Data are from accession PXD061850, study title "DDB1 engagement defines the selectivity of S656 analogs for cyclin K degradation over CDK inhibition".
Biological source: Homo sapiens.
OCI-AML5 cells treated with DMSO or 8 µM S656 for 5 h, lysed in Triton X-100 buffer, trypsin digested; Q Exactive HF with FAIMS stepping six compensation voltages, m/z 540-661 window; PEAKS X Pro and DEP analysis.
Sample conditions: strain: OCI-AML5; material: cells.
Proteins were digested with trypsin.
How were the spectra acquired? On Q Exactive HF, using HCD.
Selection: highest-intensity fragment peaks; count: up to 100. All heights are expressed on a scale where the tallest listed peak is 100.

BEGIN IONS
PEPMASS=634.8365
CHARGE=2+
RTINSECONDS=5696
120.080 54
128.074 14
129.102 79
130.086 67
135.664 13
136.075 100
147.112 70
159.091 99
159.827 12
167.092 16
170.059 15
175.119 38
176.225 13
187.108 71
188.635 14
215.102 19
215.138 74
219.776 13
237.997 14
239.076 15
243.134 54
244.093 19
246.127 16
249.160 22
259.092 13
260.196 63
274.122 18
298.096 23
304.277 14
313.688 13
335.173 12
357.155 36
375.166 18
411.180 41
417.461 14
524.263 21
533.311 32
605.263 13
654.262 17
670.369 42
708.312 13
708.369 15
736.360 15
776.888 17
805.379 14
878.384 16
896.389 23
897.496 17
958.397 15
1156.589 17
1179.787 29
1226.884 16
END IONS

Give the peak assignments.
* 147.112 = y1
* 260.196 = y2
* 533.311 = y4
* 670.369 = y5
* 897.496 = y7
* 243.134 = b2
* 736.360 = b6
* 896.389 = b7
* 129.102 = y1-H2O
* 130.086 = y1-NH3
* 878.384 = b7-H2O
* 215.138 = a2
* 708.369 = a6
* 411.180 = int LHC[+57.0215]
* 524.263 = int LHC[+57.0215]I

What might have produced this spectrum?
IEENLHC[+57.0215]IIK - 99%

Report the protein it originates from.
Nuclear cap-binding protein subunit 1 (NCBP1, Q09161), residues 314 to 323.

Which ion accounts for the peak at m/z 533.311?
Ion y4 is the peak at m/z 533.311: the last 4 residues (CIIK), charge 1+.